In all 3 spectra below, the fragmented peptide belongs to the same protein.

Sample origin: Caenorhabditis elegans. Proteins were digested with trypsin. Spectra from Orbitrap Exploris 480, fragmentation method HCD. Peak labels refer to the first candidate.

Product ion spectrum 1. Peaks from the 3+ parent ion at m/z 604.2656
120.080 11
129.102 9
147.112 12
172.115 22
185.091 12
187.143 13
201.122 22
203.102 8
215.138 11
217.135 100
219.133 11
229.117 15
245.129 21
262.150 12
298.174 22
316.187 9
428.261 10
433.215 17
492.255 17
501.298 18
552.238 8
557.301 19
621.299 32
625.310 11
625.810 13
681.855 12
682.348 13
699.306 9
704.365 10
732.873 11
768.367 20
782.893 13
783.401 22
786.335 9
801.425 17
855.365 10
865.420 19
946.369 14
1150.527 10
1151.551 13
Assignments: 492.26 = y4, 621.30 = y5 +E, 768.37 = y6 +F, 865.42 = y7 +P, 433.22 = y7^2+, 229.12 = b2 +VE, 552.24 = b5 +DAH, 699.31 = b6 +F, 786.34 = b7 +S, 946.37 = b8 +C[+57.0215], 428.26 = y4-CH4SO, 557.30 = y5-CH4SO, 704.37 = y6-CH4SO, 801.43 = y7-CH4SO, 201.12 = a2, 120.08 = imm(F)
Candidate sequences:
  VEDAHFSC[+57.0215]PFEVM[+15.9949]AR (confident)

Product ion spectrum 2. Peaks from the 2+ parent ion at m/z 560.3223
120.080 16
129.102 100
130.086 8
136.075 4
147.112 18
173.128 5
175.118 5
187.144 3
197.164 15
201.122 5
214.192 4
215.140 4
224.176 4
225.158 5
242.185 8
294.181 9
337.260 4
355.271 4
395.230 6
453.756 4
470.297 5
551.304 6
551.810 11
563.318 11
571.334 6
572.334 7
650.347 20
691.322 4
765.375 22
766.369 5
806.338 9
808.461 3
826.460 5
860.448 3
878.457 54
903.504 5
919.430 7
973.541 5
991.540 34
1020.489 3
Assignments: 147.11 = y1 +K, 294.18 = y2 +F, 395.23 = y3 +T, 563.32 = y5 +PA, 650.35 = y6 +S, 765.38 = y7 +D, 878.46 = y8 +L, 991.54 = y9 +L, 242.19 = b2 +KL, 355.27 = b3 +L, 470.30 = b4 +D, 826.46 = b8, 973.54 = b9 +F, 129.10 = y1-H2O, 130.09 = y1-NH3, 860.45 = y8-H2O, 224.18 = b2-H2O, 225.16 = b2-NH3, 337.26 = b3-H2O, 808.46 = b8-H2O, 214.19 = a2, 551.81 = precursor-NH3^2+, 120.08 = imm(F)
Candidate sequences:
  KLLDSPATFK (confident)

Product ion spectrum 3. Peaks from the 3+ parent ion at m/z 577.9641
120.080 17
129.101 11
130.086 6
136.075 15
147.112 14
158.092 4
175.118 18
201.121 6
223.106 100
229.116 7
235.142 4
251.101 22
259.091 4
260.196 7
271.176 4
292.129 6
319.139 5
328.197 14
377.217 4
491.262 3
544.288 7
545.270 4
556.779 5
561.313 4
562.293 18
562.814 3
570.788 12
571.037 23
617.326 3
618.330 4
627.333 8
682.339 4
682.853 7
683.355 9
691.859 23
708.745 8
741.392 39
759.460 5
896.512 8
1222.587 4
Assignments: 147.11 = y1 +K, 260.20 = y2 +I, 759.46 = y6, 896.51 = y7 +H, 562.81 = y9^2+ +EV, 627.33 = y10^2+ +E, 691.86 = y11^2+ +E, 741.39 = y12^2+ +V, 251.10 = b2 +SY, 129.10 = y1-H2O, 130.09 = y1-NH3, 618.33 = y10-H2O^2+, 682.85 = y11-H2O^2+, 683.36 = y11-NH3^2+, 223.11 = a2, 201.12 = int VE-CO, 229.12 = int VE, 259.09 = int EE, 136.08 = imm(Y)
Candidate sequences:
  SYVEEEVHKEEIIK (confident)

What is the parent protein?
Protein DDI1 homolog 1 (ddi-1, Q17569).

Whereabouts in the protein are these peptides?
KLLDSPATFK (136-145), SYVEEEVHKEEIIK (190-203), VEDAHFSCPFEVMAR (311-325).

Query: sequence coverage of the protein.
39 of 389 amino acid residues (10%).